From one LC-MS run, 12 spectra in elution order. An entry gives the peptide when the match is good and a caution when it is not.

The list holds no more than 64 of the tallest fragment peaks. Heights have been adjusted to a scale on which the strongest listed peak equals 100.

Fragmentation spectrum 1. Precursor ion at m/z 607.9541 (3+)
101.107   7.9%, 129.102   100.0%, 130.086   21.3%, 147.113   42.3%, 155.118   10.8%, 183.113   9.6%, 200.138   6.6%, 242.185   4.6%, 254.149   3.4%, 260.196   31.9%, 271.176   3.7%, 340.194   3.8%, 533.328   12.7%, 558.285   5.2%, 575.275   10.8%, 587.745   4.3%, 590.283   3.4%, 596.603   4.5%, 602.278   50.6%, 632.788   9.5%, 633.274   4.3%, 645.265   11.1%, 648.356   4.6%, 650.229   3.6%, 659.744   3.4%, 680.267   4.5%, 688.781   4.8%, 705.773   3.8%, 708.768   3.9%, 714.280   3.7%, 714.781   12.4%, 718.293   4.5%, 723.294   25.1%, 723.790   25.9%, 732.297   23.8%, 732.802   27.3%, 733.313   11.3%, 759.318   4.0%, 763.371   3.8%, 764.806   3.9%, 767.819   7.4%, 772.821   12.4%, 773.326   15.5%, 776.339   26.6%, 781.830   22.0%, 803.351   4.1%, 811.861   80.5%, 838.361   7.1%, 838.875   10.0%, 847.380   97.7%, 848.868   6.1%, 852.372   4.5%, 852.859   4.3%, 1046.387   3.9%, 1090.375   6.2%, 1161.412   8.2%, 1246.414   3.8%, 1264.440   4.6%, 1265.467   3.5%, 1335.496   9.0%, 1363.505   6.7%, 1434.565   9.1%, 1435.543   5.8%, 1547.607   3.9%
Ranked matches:
#1 KAASAEDRDDDDSSVIK [99%]
Organism: Akkermansia muciniphila
Observed mass: 1820.840 Da
Order not fixed by the main ion series: S4-E6, R8-D11
Peak annotations: 147.113 = y1, 260.196 = y2, 533.328 = y5, 648.356 = y6, 575.275 = y10++, 632.788 = y11++, 776.339 = y14++, 811.861 = y15++, 847.380 = y16++, 200.138 = b2, 271.176 = b3, 558.285 = b6, 587.745 = b11++, 645.265 = b12++, 688.781 = b13++, 732.297 = b14++, 781.830 = b15++, 129.102 = y1-H2O, 130.086 = y1-NH3, 242.185 = y2-H2O, 803.351 = y15-NH3++, 183.113 = b2-NH3, 254.149 = b3-NH3, 340.194 = b4-H2O, 680.267 = b13-NH3++, 723.294 = b14-H2O++, 723.790 = b14-NH3++, 772.821 = b15-H2O++, 101.107 = a1, 602.278 = p-NH3+++, 732.802 = b14++ M+1, 773.326 = b15-H2O++ M+1

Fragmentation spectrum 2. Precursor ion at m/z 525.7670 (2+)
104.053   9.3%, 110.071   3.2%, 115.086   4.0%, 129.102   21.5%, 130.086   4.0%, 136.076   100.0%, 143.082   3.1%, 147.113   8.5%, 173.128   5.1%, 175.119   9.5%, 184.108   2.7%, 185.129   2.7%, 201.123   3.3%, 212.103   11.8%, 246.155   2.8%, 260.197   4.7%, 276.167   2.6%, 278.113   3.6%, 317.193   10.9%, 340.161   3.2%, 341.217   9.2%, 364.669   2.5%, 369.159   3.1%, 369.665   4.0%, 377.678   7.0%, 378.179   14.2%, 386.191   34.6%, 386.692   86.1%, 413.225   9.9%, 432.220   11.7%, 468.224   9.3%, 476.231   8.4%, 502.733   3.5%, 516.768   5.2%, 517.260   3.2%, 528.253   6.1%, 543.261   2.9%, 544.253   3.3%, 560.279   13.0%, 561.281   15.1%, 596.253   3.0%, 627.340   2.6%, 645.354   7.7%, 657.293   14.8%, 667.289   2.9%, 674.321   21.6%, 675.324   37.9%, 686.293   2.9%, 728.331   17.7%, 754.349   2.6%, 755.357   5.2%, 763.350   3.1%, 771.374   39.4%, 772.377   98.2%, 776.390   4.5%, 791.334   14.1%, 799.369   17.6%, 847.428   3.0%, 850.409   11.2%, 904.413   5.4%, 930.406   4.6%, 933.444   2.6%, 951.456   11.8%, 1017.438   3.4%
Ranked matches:
#1 VTSDRCELK [90%]
Organism: Akkermansia muciniphila
Observed mass: 1049.519 Da
Order not fixed by the main ion series: S3-E7
Peak annotations: 147.113 = y1, 260.197 = y2, 850.409 = y7, 951.456 = y8, 476.231 = y8++, 201.123 = b2, 791.334 = b7, 904.413 = b8, 129.102 = y1-H2O, 130.086 = y1-NH3, 933.444 = y8-H2O, 173.128 = a2
Probably mixed in: KLAASSSMAAEDHTR, 3+, precursor 525.59. Ions: 175.119 = y1, 276.167 = y2, 413.225 = y3, 528.253 = y4, 645.354 = b7, 657.293 = y5, 728.331 = y6, 799.369 = y7, 847.428 = b9, 930.406 = y8, 1017.438 = y9

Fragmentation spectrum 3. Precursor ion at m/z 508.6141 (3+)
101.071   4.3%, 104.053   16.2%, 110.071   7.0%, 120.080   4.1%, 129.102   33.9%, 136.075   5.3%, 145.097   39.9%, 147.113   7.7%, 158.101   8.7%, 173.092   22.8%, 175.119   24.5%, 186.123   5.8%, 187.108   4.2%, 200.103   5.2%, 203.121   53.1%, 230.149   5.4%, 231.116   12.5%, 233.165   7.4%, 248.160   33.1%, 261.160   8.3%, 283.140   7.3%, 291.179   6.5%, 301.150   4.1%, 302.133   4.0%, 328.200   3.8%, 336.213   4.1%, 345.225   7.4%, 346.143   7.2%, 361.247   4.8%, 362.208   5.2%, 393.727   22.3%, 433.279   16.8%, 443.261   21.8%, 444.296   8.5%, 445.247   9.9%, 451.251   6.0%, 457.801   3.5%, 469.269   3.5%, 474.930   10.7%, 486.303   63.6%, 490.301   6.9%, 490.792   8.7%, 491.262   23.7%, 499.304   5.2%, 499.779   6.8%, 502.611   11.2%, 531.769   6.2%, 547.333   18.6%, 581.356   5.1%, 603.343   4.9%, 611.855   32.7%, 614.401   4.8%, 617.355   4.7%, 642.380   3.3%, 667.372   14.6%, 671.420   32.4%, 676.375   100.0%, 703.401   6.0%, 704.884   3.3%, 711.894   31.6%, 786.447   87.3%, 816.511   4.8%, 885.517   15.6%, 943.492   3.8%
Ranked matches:
#1 TAEELDRKHVIGR [99%]
Organism: Akkermansia muciniphila
Observed mass: 1522.820 Da
Order not fixed by the main ion series: R7-K8, I11-G12
Peak annotations: 175.119 = y1, 345.225 = y3, 444.296 = y4, 581.356 = y5, 291.179 = y5++, 433.279 = y7++, 490.792 = y8++, 547.333 = y9++, 611.855 = y10++, 676.375 = y11++, 451.251 = y11+++, 711.894 = y12++, 474.930 = y12+++, 173.092 = b2, 302.133 = b3, 943.492 = b8, 328.200 = y3-NH3, 603.343 = y10-NH3++, 667.372 = y11-H2O++, 531.769 = b9-H2O++, 145.097 = a2, 502.611 = p-H2O+++, 110.071 = imm. H

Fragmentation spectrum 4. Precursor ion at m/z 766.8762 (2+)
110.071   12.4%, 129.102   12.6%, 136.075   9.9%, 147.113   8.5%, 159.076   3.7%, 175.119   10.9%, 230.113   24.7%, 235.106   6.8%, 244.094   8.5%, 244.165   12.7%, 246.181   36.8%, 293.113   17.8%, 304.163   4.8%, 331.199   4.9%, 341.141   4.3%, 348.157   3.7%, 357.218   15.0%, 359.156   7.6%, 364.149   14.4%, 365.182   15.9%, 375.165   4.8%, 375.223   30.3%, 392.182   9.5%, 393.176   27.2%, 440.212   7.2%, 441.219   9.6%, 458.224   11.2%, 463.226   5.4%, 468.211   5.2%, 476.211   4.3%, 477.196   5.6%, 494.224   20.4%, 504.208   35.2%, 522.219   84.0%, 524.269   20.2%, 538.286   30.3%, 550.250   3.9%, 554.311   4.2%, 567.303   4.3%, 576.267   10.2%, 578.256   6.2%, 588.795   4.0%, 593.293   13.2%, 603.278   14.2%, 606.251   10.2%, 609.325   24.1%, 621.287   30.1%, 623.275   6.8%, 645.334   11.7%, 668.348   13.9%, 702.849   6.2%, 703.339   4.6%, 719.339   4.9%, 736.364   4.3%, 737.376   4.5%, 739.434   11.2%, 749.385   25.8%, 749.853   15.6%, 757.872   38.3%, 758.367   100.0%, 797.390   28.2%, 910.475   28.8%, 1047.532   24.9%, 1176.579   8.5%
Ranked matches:
#1 QDLEHLENLHER [99%]
Organism: Akkermansia muciniphila
Observed mass: 1531.738 Da
Order not fixed by the main ion series: none
Peak annotations: 175.119 = y1, 304.163 = y2, 441.219 = y3, 554.311 = y4, 668.348 = y5, 797.390 = y6, 910.475 = y7, 1047.532 = y8, 524.269 = y8++, 1176.579 = y9, 588.795 = y9++, 645.334 = y10++, 702.849 = y11++, 244.094 = b2, 623.275 = b5, 736.364 = b6, 468.211 = b4-H2O, 606.251 = b5-NH3, 719.339 = b6-NH3, 757.872 = p-H2O++, 758.367 = p-NH3++, 110.071 = imm. H

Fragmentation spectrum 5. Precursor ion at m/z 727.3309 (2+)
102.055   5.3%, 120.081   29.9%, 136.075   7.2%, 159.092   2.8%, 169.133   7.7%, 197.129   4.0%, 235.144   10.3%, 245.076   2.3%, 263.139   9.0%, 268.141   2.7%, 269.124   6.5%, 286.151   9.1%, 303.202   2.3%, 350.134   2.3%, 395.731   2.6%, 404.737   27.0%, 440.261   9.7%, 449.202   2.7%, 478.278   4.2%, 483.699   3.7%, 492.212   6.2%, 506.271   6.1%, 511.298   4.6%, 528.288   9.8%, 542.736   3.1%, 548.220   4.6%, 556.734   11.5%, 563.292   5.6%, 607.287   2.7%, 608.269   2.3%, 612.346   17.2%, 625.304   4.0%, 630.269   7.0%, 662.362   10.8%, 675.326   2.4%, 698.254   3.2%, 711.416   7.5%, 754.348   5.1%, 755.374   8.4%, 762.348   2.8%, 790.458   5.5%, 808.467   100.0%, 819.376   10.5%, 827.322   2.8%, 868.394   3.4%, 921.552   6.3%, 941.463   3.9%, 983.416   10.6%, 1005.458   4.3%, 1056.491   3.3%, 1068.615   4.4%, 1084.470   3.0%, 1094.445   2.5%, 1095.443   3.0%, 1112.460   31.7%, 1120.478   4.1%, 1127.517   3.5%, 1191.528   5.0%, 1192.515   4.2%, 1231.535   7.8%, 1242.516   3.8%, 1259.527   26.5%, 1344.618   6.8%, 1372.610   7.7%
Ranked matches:
#1 VYADWGSM[+15.9949]PANAR [90%]
Organism: Akkermansia muciniphila
Observed mass: 1452.647 Da
Order not fixed by the main ion series: V1-Y2, P9-A10, N11-R13
Peak annotations: 528.288 = y5, 675.326 = y6, 762.348 = y7, 819.376 = y8, 1005.458 = y9, 1120.478 = y10, 1191.528 = y11, 263.139 = b2, 449.202 = b4, 1094.445 = b10, 755.374 = y8-CH4SO, 941.463 = y9-CH4SO, 1056.491 = y10-CH4SO, 1127.517 = y11-CH4SO, 235.144 = a2, 136.075 = imm. Y, 159.092 = imm. W, 1095.443 = b10 M+1
Probably mixed in: ERPGANENDEFIPVTAHGVK, 3+, precursor 727.36. Ions: 286.151 = b2, 303.202 = y3, 440.261 = y4, 511.298 = y5, 612.346 = y6, 625.304 = b6, 711.416 = y7, 754.348 = b7, 808.467 = y8, 868.394 = b8, 921.552 = y9, 983.416 = b9, 1068.615 = y10, 1112.460 = b10, 1259.527 = b11, 1372.610 = b12

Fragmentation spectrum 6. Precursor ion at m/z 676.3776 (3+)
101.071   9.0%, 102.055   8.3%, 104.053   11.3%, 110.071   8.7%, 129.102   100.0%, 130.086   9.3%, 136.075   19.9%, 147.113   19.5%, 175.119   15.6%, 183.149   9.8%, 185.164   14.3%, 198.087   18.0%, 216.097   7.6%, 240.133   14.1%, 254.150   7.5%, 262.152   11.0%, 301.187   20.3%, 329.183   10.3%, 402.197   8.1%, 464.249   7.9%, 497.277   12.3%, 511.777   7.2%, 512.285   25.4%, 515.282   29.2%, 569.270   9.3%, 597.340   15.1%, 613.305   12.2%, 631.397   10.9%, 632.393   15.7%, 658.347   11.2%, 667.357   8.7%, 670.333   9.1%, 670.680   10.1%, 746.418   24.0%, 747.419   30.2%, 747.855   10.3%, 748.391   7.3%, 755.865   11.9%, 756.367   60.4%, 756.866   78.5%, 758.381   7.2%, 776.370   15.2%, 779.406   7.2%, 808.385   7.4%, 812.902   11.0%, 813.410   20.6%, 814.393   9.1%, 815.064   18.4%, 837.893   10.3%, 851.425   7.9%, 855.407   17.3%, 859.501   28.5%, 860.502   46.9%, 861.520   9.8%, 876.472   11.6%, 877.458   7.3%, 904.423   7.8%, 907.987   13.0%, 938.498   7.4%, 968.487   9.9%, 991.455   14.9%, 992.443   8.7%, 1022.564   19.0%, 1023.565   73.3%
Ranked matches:
#1 IVEKYELTLYQDTRKK [90%]
Organism: Akkermansia muciniphila
Observed mass: 2026.111 Da
Order not fixed by the main ion series: I1-V2, E3-K4, Y5-L9, Y10-D12, T13-K15
Peak annotations: 147.113 = y1, 938.498 = y7, 779.406 = y12++, 907.987 = y14++, 748.391 = b12++, 129.102 = y1-H2O, 130.086 = y1-NH3, 185.164 = a2, 101.071 = imm. Q, 102.055 = imm. E, 136.075 = imm. Y
Probably mixed in: GTGLYLDTNIKR, 2+, precursor 675.87. Ions: 175.119 = y1, 216.097 = b3, 329.183 = b4, 746.418 = y6, 859.501 = y7, 1022.564 = y8

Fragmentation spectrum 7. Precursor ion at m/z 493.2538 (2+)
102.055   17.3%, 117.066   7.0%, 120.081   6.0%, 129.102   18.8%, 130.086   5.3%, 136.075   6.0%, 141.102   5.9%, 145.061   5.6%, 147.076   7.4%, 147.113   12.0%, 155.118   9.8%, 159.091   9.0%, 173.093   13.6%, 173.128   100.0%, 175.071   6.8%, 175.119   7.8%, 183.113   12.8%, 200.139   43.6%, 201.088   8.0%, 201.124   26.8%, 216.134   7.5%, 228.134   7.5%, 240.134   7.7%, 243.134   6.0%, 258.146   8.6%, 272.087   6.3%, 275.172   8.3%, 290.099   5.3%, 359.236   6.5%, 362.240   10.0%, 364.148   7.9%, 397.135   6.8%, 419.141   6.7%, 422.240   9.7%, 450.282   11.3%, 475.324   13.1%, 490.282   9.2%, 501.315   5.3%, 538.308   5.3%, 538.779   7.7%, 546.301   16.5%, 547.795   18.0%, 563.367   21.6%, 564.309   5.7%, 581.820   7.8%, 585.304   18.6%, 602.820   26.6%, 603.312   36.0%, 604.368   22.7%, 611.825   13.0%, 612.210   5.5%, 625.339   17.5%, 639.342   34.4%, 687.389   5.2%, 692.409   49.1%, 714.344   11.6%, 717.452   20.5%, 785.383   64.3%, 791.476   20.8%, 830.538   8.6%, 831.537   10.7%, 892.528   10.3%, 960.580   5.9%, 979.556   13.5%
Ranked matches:
#1 SLAEYFQK [99%]
Organism: Akkermansia muciniphila
Observed mass: 984.493 Da
Order not fixed by the main ion series: S1-L2
Peak annotations: 147.113 = y1, 275.172 = y2, 422.240 = y3, 585.304 = y4, 714.344 = y5, 785.383 = y6, 201.124 = b2, 129.102 = y1-H2O, 130.086 = y1-NH3, 258.146 = y2-NH3, 183.113 = b2-H2O, 173.128 = a2, 364.148 = int AEY, 102.055 = imm. E, 120.081 = imm. F, 136.075 = imm. Y
Probably mixed in: GSLQDSTVELFRK, 3+, precursor 493.93. Ions: 145.061 = b2, 450.282 = y3, 563.367 = y4, 692.409 = y5, 791.476 = y6, 892.528 = y7, 979.556 = y8

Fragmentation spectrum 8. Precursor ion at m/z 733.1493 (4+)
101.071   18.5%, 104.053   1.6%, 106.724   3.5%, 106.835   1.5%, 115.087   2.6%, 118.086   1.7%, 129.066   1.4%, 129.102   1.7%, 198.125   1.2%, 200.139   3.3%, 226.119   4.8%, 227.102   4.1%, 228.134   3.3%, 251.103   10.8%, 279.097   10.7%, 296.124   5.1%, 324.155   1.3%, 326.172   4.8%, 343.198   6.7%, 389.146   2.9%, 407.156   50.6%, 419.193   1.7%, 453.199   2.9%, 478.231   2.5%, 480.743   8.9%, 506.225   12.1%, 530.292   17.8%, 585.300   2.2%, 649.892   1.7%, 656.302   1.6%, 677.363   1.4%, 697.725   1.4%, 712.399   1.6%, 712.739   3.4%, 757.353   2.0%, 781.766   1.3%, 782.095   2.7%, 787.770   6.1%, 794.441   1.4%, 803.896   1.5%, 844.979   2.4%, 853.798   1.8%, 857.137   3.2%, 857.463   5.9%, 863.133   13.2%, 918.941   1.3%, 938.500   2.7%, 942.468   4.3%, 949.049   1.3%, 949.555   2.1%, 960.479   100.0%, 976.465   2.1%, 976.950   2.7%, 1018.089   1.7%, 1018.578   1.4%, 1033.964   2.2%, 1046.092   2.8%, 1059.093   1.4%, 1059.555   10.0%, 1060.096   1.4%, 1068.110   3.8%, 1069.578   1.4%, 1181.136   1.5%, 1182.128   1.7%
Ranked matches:
#1 GYMLKDRLLRPANVVVAHTPEPEPQV [60%]
Observed mass: 2928.568 Da
Peak annotations: 118.086 = y1, 343.198 = y3, 949.049 = b17++, 1068.110 = b19++, 712.399 = b19+++, 1181.136 = b21++, 787.770 = b21+++, 863.133 = b23+++, 228.134 = y2-H2O, 326.172 = y3-NH3, 1059.093 = b19-H2O++, 324.155 = int PEP, 453.199 = int PEPE, 101.071 = imm. Q, 104.053 = imm. M, 712.739 = b19+++ M+1, 949.555 = b17++ M+1

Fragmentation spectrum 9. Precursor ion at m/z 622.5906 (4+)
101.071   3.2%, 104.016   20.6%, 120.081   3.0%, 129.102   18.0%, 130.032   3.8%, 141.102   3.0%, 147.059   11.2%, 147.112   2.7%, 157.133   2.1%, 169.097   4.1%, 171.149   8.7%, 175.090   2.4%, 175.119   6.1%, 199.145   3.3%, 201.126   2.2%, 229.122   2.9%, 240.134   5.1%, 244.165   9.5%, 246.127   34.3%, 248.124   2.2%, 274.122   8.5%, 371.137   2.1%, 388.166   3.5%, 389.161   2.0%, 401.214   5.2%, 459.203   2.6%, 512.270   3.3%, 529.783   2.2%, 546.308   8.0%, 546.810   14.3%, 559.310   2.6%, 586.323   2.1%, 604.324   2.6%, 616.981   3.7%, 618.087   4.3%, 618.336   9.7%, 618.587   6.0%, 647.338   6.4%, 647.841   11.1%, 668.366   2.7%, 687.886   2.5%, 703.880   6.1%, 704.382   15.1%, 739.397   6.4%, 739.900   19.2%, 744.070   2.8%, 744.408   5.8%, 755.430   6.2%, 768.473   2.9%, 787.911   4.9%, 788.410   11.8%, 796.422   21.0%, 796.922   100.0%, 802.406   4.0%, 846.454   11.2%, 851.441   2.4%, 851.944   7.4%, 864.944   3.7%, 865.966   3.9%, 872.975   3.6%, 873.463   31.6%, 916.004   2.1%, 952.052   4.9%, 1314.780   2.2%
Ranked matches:
#1 EKIDATVNELKEERDAVSSLLK [60%]
Observed mass: 2486.333 Da
Peak annotations: 147.112 = y1, 559.310 = y10++, 687.886 = y12++, 865.966 = y15++, 744.070 = y20+++, 129.102 = y1-H2O, 240.134 = b2-H2O, 739.397 = b7-H2O, 618.087 = p-H2O++++, 618.336 = p-NH3++++, 618.587 = p-NH3++++ M+1, 744.408 = y20+++ M+1

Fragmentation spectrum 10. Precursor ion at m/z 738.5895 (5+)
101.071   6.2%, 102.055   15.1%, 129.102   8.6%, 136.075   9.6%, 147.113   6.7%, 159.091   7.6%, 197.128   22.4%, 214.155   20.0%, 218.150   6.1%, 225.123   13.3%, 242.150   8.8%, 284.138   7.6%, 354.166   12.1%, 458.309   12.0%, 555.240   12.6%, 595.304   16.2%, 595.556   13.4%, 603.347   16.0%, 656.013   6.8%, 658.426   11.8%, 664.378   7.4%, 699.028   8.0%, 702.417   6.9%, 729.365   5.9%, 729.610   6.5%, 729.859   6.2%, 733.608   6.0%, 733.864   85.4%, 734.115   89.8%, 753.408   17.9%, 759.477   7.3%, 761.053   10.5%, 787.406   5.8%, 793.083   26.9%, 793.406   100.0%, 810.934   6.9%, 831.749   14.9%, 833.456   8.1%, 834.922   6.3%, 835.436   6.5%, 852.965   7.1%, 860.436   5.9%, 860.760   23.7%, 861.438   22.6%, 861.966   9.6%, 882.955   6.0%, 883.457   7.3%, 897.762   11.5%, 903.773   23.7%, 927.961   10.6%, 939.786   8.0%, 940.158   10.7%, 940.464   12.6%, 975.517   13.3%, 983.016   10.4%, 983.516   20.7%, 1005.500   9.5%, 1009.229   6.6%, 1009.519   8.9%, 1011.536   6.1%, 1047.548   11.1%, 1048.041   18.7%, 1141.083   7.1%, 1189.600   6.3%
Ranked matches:
#1 TAIQHIPERTPFNYADLTDYREGQITSLALVR [90%]
Organism: Akkermansia muciniphila
Observed mass: 3687.911 Da
Order not fixed by the main ion series: T1-I6, P7-N13, L17-T18, D19-Q24, S27-L28, A29-R32
Peak annotations: 458.309 = y4, 658.426 = y6, 759.477 = y7, 810.934 = y14++, 975.517 = y17++, 664.378 = b6, 753.408 = b13++, 834.922 = b14++, 927.961 = b16++, 939.786 = b24+++, 852.965 = y15-NH3++, 1141.083 = y20-NH3++, 861.438 = b15-H2O++, 101.071 = imm. Q, 102.055 = imm. E, 136.075 = imm. Y
Probably mixed in: QLESDPWESINDRFKVGDMVTGQVAK, 4+, precursor 738.12. Ions: 147.113 = y1, 218.150 = y2, 242.150 = b2, 603.347 = y6, 702.417 = y7, 833.456 = y8, 1005.500 = y10

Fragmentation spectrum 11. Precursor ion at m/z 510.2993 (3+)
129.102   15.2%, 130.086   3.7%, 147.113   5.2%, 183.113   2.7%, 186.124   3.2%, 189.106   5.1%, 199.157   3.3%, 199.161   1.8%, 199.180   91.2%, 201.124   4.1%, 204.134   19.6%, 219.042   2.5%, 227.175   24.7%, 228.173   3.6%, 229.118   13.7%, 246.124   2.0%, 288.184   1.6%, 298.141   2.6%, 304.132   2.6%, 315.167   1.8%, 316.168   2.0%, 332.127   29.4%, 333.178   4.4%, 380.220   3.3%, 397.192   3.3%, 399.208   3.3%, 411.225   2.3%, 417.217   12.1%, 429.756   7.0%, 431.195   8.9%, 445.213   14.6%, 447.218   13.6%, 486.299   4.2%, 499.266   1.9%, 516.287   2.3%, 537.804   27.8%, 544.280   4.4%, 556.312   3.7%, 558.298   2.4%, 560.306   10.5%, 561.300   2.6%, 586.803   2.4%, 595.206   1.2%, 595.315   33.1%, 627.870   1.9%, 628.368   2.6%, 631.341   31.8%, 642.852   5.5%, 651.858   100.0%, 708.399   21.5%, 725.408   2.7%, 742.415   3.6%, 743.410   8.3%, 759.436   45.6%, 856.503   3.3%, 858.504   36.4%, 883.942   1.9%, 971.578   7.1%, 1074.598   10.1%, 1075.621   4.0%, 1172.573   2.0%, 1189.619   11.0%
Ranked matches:
#1 LILDCIVKAINEGK [99%]
Organism: Akkermansia muciniphila
Observed mass: 1527.876 Da
Order not fixed by the main ion series: none
Peak annotations: 147.113 = y1, 204.134 = y2, 333.178 = y3, 447.218 = y4, 560.306 = y5, 631.341 = y6, 759.436 = y7, 380.220 = y7++, 858.504 = y8, 429.756 = y8++, 971.578 = y9, 486.299 = y9++, 1074.598 = y10, 537.804 = y10++, 1189.619 = y11, 595.315 = y11++, 651.858 = y12++, 708.399 = y13++, 227.175 = b2, 558.298 = b5, 129.102 = y1-H2O, 130.086 = y1-NH3, 186.124 = y2-H2O, 315.167 = y3-H2O, 742.415 = y7-NH3, 586.803 = y11-NH3++, 642.852 = y12-H2O++, 199.180 = a2, 201.124 = int LD-CO, 219.042 = int DC, 228.173 = int VK, 229.118 = int LD, 316.168 = int CIV, 332.127 = int LDC, 431.195 = int DCIV, 445.213 = int ILDC

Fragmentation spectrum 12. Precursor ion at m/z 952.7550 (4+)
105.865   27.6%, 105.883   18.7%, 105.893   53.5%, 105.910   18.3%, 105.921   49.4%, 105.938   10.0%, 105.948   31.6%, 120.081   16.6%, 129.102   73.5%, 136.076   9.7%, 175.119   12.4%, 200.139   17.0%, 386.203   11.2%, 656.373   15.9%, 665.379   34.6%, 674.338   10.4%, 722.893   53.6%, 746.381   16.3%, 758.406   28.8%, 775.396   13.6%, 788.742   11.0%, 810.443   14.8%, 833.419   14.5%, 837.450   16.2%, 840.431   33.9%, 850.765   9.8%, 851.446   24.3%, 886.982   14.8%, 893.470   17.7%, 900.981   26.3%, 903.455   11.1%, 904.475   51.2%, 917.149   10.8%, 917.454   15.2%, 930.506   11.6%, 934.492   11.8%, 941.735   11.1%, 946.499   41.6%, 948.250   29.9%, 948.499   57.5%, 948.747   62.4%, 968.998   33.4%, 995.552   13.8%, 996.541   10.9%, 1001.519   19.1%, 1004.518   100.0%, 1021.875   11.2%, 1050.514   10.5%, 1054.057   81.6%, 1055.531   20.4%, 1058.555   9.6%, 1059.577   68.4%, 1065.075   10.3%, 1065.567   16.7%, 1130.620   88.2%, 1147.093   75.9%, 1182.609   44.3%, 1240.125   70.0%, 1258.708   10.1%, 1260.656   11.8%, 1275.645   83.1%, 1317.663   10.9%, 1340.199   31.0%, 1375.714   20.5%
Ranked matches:
#1 LAERFESLLAKADAWVAEKGSRPMVFFANMGPLR [99%]
Organism: Akkermansia muciniphila
Observed mass: 3806.991 Da
Order not fixed by the main ion series: L1-E6, G20-R22, P23-F27, A28-L33
Peak annotations: 175.119 = y1, 758.406 = y7, 840.431 = y15++, 904.475 = y16++, 968.998 = y17++, 1004.518 = y18++, 1054.057 = y19++, 1147.093 = y20++, 1182.609 = y21++, 788.742 = y21+++, 1240.125 = y22++, 1275.645 = y23++, 850.765 = y23+++, 893.470 = y24+++, 917.149 = y25+++, 746.381 = b6, 833.419 = b7, 946.499 = b8, 1059.577 = b9, 1130.620 = b10, 1258.708 = b11, 665.379 = b12++, 722.893 = b13++, 851.446 = b15++, 900.981 = b16++, 1065.075 = b19++, 810.443 = b22+++, 656.373 = b12-H2O++, 948.250 = p-H2O++++, 948.499 = p-NH3++++, 200.139 = int AK, 386.203 = int AKAD, 120.081 = imm. F, 948.747 = p-NH3++++ M+1

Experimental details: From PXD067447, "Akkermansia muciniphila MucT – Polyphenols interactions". The sample was prepared from Akkermansia muciniphila ATCC BAA-835. Experimental condition: strain: MucT (ATCC BAA-835); material: cells; medium: basal medium; treatment: vehicle control; time: 12 h. Proteolysis: trypsin. Instrument = Orbitrap Exploris 480; fragmentation = HCD.